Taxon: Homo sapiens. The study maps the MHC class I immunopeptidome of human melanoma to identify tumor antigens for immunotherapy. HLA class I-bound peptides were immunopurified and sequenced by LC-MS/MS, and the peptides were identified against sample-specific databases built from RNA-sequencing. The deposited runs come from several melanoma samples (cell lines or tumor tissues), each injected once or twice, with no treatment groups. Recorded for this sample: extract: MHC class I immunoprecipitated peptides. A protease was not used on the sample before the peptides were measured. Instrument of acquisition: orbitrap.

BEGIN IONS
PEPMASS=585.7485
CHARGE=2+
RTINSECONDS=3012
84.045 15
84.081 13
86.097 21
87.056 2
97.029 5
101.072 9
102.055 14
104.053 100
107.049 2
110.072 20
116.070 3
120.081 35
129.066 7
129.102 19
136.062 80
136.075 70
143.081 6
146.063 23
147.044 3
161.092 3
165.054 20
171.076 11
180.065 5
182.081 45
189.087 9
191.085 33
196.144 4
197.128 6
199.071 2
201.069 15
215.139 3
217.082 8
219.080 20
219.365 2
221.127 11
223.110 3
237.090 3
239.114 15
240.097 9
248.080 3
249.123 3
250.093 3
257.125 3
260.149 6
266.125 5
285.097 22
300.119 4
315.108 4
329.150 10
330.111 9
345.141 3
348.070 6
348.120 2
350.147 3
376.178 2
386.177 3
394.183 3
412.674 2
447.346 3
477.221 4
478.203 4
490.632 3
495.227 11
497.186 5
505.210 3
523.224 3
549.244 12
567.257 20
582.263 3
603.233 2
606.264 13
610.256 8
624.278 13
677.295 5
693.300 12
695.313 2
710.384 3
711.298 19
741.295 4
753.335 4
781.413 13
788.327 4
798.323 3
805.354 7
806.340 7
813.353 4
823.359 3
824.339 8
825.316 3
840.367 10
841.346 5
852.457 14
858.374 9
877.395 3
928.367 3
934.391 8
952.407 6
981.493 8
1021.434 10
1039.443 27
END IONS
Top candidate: MSEQQHTFY (confidence 99%)
Mods: none; Elemental formula: C51H71N13O17S; Calculated mass: 1169.4812 Da; Precursor error: +1.1 ppm; Share of listed intensity explained: 56%; Protein: Huntingtin (HTT, P42858); Protein's organism: Homo sapiens; Order not fixed by the main ion series: none
Ions assigned: y1 at 182.081, y2 at 329.150, y4 at 567.257, y5 at 695.313, y6 at 823.359, y7 at 952.407, y8 at 1039.443, b2 at 219.080, b3 at 348.120, b6 at 741.295, y4-H2O at 549.244, y5-H2O at 677.295, y6-H2O at 805.354, y6-NH3 at 806.340, y7-H2O at 934.391, y8-H2O at 1021.434, b2-H2O at 201.069, b3-H2O at 330.111, b7-H2O at 824.339, b7-NH3 at 825.316, b7-H2O++ at 412.674, a2 at 191.085, internal SE-CO at 189.087, internal SE-H2O at 199.071, internal SE at 217.082, internal TF-CO at 221.127, internal HT at 239.114, internal TF at 249.123, internal QQ at 257.125, internal QH at 266.125, internal SEQ at 345.141, internal HTF at 386.177, internal QQH at 394.183, internal QQHT at 495.227, internal EQQH at 523.224, imm E-H2O at 84.045, imm Q at 101.072, imm E at 102.055, imm M at 104.053, imm H at 110.072, imm F at 120.081, imm Y at 136.075